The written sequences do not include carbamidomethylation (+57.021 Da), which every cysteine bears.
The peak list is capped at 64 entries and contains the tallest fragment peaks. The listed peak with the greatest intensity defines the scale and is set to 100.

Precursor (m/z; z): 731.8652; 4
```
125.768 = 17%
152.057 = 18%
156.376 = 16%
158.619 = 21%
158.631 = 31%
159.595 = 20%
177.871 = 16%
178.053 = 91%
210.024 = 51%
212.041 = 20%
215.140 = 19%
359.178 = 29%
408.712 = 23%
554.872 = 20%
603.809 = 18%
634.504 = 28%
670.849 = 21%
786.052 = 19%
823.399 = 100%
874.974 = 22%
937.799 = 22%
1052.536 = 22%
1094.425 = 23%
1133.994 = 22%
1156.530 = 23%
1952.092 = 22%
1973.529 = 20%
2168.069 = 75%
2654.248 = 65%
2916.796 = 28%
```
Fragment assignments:
2168.069,y18
359.178,b3
937.799,y24+++
ID: IMNVLGEPVDM(ox)KGEIGEEERWAIHR (tentative, 60%)

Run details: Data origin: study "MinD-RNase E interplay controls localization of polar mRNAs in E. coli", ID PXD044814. Source organism: Escherichia coli. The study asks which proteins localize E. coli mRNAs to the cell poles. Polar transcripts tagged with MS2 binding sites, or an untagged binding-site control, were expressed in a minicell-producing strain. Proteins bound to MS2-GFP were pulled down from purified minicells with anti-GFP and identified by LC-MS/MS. Recorded for this sample: strain: chi1488 (minicell-producing); material: minicells (cell poles); extract: anti-GFP pull-down of MS2-GFP-bound RNA, on-bead tryptic digest. The sample was digested using trypsin. MS instrument: Q Exactive Plus. The peak lists were processed by MaxQuant, which moves fragments of known charge to their 1+ m/z.